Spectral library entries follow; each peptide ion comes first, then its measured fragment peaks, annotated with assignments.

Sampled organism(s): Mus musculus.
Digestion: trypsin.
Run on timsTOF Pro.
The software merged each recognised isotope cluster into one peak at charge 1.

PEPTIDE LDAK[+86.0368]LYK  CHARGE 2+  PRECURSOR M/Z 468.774
	311.177   1
	401.206   2 <internal-DAK[+86.0368]>
	423.260   3 <y3+>
	486.294   1 <a4+>
	514.287   3 <b4+>
	619.343   3
	627.372   3 <b5+>
	637.391   10 <y4+>
	691.412   1
	699.332   1
	708.431   44 <y5+>
	790.436   3 <b6+>
	806.442   1
	823.457   50 <y6+>
	833.446   3
	918.531   4
	936.543   100 <p+>
P(correct): 0.90

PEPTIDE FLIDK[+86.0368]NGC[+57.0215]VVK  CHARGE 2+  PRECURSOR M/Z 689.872
	233.159   1
	237.136   2
	261.159   5 <b2+>
	264.928   1
	313.152   1
	330.202   2
	340.158   1
	374.239   2 <b3+>
	402.254   1
	440.864   1
	448.282   1
	490.783   1
	554.778   2
	560.802   3
	562.299   1 <y5+>
	584.326   1
	590.320   1
	601.298   1
	616.344   4 <y10++>
	622.342   2
	624.805   1
	632.326   1
	651.831   2
	676.345   12 <y6+>
	679.340   2
	682.334   4
	686.624   4
	687.436   3
	704.407   2
	715.419   1
	844.484   1
	850.457   2
	873.451   3 <y7-NH3+>
	890.477   3 <y7+>
	893.445   1
	896.439   1
	922.524   2
	930.567   2
	962.490   2
	1005.506   11 <y8+>
	1005.618   1
	1007.501   3
	1015.484   2
	1033.553   1
	1081.520   1
	1101.554   2 <y9-NH3+>
	1118.591   6 <y9+>
	1119.587   12
	1144.618   2
	1152.647   1
	1215.616   1 <b10-NH3+>
	1233.638   1
	1360.716   3
	1378.744   100 <p+>
	1382.259   2
P(correct): 0.90

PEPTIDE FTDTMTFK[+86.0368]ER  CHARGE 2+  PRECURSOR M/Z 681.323
	221.129   2 <a2+>
	249.122   3 <b2+>
	284.197   2
	304.163   3 <y2+>
	318.128   1 <internal-TDT>
	346.140   3 <b3-H2O+>
	364.151   5 <b3+>
	399.225   1
	420.225   1
	431.158   1
	437.201   2 <a4+>
	447.188   3 <b4-H2O+>
	449.169   2 <internal-TDTM>
	465.196   11 <b4+>
	496.243   1
	502.228   2
	503.213   1
	514.271   1
	518.292   10 <y3+>
	520.238   5
	535.250   8
	568.242   3 <a5+>
	578.225   7 <b5-H2O+>
	596.237   9 <b5+>
	609.292   1
	613.337   4
	665.360   27 <y4+>
	679.273   4 <b6-H2O+>
	697.285   6 <b6+>
	748.396   1 <y5-H2O+>
	749.383   7 <y5-NH3+>
	750.384   11
	766.408   53 <y5+>
	809.341   1
	826.345   3 <b7-H2O+>
	827.467   3
	844.357   2 <b7+>
	848.453   1
	849.452   4
	879.437   2 <y6-H2O+>
	897.449   37 <y6+>
	942.498   2
	963.497   7
	980.484   3 <y7-H2O+>
	998.494   22 <y7+>
	1040.473   1 <b8-H2O+>
	1058.485   1 <b8+>
	1078.522   12
	1095.513   7 <y8-H2O+>
	1113.524   49 <y8+>
	1131.542   3
	1149.559   54
	1167.668   1
	1188.615   1
	1196.558   6 <y9-H2O+>
	1214.573   20 <y9+>
	1224.556   1
	1262.645   9
	1317.604   1
	1325.617   5
	1343.627   50
	1361.640   100 <p+>
	1923.981   2
P(correct): 0.90